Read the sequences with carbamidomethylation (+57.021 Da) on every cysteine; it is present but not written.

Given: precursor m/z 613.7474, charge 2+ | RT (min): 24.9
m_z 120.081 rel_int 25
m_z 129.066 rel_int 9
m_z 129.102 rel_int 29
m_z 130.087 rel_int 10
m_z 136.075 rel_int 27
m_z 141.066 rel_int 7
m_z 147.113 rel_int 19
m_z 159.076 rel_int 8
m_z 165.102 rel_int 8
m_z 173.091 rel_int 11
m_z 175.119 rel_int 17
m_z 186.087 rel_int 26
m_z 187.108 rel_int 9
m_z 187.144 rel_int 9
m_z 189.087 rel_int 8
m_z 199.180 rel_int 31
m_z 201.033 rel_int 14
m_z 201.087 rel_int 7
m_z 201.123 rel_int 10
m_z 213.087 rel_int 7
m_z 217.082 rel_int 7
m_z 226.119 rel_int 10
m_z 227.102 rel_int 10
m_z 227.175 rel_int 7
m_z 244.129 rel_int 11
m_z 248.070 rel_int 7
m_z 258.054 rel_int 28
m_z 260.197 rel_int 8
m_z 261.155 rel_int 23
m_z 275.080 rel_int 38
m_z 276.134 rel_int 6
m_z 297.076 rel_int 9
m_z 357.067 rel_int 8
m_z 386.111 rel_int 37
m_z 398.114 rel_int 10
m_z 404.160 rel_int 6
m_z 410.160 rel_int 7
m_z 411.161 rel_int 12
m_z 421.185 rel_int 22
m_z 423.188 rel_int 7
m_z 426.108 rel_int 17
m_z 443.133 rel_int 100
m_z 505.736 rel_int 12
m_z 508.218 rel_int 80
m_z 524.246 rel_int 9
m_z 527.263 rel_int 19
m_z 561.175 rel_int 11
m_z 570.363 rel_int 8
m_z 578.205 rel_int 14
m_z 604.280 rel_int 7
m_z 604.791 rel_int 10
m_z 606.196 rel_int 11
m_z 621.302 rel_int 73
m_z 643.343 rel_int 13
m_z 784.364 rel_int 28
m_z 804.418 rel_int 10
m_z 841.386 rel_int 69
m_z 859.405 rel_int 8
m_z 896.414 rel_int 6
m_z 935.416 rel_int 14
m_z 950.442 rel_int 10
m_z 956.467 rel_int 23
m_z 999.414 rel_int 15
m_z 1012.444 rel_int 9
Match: CGGQ(-17.03)GYLSCNK, 70%
Annotated peaks: y1-H2O = 129.102 | y1-NH3 = 130.087 | immonium Y = 136.075 | y1 = 147.113 | int. LS = 201.123 | y2-NH3 = 244.129 | int. SC = 248.070 | y2 = 261.155 | b3 = 275.080 | b4 = 386.111 | y3-NH3 = 404.160 | y3 = 421.185 | b5-NH3 = 426.108 | b5 = 443.133 | y4 = 508.218 | a6 = 578.205 | y5-NH3 = 604.280 | b6 = 606.196 | y5 = 621.302 | y6 = 784.364 | y7 = 841.386

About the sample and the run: The sample was digested using trypsin. Fragmentation by HCD.